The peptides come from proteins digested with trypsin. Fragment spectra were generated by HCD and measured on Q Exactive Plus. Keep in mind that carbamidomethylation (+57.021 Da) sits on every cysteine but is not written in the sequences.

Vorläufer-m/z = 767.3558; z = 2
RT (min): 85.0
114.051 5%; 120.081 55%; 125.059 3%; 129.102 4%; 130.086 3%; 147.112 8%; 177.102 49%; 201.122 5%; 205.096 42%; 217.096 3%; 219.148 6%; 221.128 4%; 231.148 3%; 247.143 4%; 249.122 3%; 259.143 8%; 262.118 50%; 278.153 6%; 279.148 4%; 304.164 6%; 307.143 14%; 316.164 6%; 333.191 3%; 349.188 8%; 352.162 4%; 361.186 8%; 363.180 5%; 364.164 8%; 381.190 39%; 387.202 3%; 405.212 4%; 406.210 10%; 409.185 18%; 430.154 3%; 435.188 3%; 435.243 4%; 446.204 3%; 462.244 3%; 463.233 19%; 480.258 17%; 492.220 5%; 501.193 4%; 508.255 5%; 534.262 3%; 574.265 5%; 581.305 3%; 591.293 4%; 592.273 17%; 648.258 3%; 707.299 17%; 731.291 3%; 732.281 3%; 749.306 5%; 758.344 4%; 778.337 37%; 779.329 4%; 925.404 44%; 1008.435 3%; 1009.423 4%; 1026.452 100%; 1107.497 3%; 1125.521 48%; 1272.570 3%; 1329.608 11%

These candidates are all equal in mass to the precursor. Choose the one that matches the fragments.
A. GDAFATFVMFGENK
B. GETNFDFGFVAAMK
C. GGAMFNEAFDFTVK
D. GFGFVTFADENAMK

GFGFVTFADENAMK, candidate D.

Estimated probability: 99%
Explained peaks:
y(1)	147.112
y(2)	278.153
y(3)	349.188
y(4)	463.233
y(5)	592.273
y(6)	707.299
y(7)	778.337
y(8)	925.404
y(9)	1026.452
y(10)	1125.521
y(12)	1329.608
b(2)	205.096
b(3)	262.118
b(4)	409.185
b(5)	508.255
y(1)-H2O	129.102
y(1)-NH3	130.086
y(4)-NH3	446.204
y(5)-H2O	574.265
y(9)-H2O	1008.435
y(9)-NH3	1009.423
b(6)-H2O	591.293
a(2)	177.102
a(4)	381.190
a(5)	480.258
parent-H2O^2+	758.344
internal VT	201.122
internal FV-CO	219.148
internal TF-CO	221.128
internal FV	247.143
internal TF	249.122
internal GFV	304.164
internal FGF	352.162
internal GFVT	405.212
internal ADEN	430.154
internal TFAD	435.188
immonium F	120.081